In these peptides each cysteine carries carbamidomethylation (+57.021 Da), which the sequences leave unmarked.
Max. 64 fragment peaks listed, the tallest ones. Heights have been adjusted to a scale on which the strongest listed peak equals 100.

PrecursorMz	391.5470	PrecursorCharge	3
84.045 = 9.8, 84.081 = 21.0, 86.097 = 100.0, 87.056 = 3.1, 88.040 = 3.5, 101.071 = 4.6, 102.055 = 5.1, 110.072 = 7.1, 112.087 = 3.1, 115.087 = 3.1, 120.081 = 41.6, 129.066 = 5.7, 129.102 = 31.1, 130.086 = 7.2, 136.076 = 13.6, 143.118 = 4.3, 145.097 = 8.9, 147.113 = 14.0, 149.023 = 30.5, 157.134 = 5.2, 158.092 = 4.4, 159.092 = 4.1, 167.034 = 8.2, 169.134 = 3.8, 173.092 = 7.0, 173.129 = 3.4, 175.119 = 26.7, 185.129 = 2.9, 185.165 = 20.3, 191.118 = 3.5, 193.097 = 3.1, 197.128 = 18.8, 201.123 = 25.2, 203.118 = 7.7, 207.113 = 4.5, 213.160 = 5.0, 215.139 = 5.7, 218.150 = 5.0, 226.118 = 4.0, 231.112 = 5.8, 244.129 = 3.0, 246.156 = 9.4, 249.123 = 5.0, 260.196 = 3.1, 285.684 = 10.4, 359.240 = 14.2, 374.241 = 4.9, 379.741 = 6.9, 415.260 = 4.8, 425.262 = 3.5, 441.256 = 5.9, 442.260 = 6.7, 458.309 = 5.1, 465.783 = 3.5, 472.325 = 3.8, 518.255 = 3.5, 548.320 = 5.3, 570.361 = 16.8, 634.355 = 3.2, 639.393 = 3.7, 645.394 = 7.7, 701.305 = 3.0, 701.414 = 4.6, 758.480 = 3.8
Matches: {"DIDKNDLLAR": 0.90}
Modified residues: none; Molecular formula: C49H85N15O18; Monoisotopic mass: 1171.6197 Da; Intensity explained: 34%; Cleavages seen: 4 of 9; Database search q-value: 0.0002
Identified fragments:
m/z 86.10: imm. L/I
m/z 175.12: y1
m/z 201.12: a2
m/z 84.08: imm. K-NH3
m/z 359.24: y3
m/z 246.16: y2
m/z 158.09: y1-NH3
m/z 472.33: y4
m/z 88.04: a1
m/z 112.09: imm. R-NH3
m/z 87.06: imm. N
m/z 701.31: b6

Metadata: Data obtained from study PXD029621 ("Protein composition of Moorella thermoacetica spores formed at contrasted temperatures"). Organism of origin: Moorella thermoacetica ATCC 39073. Protein digestion was performed with trypsin. Instrument used: Exactive Plus. Fragmentation used: HCD.